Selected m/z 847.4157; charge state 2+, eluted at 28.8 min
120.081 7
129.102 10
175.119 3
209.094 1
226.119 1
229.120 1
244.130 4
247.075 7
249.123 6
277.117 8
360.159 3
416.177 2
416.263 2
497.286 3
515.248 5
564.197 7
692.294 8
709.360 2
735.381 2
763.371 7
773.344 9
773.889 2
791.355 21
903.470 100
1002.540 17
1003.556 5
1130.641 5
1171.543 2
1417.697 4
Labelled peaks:
175.12	y1
735.38	y6
903.47	y8
1002.54	y9
1130.64	y10
1417.70	y13
709.36	y13++
773.89	y14++
277.12	b2
564.20	b5
692.29	b6
791.36	b7
773.34	b7-H2O
249.12	a2
244.13	internal DK
416.18	internal GDDK
120.08	imm F
Candidate peptides:
- FEGDDKVPASQLMTR [0.99]
Modifications: none
Intensity explained: 81%
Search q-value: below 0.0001
From protein: Inosine-5'-monophosphate dehydrogenase (guaB, A0A0H3C768)
Organism: Caulobacter vibrioides
Observed mass: 1692.817 Da

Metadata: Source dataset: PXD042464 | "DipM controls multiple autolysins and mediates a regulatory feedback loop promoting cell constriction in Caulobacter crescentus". The sample was obtained from Caulobacter vibrioides. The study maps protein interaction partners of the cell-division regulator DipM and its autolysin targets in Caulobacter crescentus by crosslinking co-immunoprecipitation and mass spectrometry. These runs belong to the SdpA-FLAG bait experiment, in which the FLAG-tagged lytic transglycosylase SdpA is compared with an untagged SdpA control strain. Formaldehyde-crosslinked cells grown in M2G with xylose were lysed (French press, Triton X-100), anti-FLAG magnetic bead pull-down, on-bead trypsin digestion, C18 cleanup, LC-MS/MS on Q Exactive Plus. Sample conditions: strain: NA1000 derivative; material: cells; extract: anti-FLAG co-immunoprecipitation after formaldehyde crosslinking. Proteins were subjected to digestion with trypsin. Mass spectrometer: Q Exactive Plus. Fragmentation method: HCD.